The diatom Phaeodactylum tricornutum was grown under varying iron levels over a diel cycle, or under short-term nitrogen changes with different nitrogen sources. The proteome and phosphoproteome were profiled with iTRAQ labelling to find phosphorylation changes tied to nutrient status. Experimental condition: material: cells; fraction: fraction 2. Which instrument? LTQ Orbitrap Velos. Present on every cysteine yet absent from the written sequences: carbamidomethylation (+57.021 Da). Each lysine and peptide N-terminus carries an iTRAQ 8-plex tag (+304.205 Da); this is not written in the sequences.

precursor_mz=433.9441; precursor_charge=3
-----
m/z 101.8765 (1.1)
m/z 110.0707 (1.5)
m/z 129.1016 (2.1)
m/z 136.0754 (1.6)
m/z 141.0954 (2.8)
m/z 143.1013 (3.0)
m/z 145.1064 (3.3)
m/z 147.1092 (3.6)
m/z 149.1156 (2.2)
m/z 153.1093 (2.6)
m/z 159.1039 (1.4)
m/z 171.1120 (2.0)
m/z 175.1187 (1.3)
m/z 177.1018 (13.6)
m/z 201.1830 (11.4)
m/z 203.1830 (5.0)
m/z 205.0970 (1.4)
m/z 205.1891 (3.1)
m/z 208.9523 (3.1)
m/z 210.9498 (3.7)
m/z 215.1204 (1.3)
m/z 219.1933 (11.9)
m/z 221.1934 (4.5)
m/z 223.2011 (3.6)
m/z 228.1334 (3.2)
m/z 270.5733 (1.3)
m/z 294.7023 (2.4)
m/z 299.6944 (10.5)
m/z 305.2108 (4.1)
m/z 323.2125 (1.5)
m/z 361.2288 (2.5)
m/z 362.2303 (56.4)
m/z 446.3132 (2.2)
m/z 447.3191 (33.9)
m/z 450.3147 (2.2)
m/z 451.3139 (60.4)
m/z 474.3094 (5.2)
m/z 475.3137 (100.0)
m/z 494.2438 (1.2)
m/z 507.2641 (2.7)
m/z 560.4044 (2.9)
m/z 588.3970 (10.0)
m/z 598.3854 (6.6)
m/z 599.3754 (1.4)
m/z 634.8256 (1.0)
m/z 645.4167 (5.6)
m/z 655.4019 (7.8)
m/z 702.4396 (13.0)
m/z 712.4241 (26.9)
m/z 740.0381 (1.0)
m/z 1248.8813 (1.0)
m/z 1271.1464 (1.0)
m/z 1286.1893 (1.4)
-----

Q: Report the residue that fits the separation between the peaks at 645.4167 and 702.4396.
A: A residue mass of 57.0215, that of glycine (G), matches the observed gap of 57.0229.

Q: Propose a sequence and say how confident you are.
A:
  GLIGGFK (confident, 99%)

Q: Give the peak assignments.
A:
  451.31 y1+
  598.39 y2+
  299.69 y2++
  655.40 y3+
  712.42 y4+
  362.23 b1+
  475.31 b2+
  588.40 b3+
  645.42 b4+
  702.44 b5+
  447.32 a2+
  560.40 a3+
  171.11 internal-IG
  177.10 internal-GF-CO
  205.10 internal-GF
  228.13 internal-IGG
  305.21 tag ion

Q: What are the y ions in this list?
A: y1, y2, y3 and y4.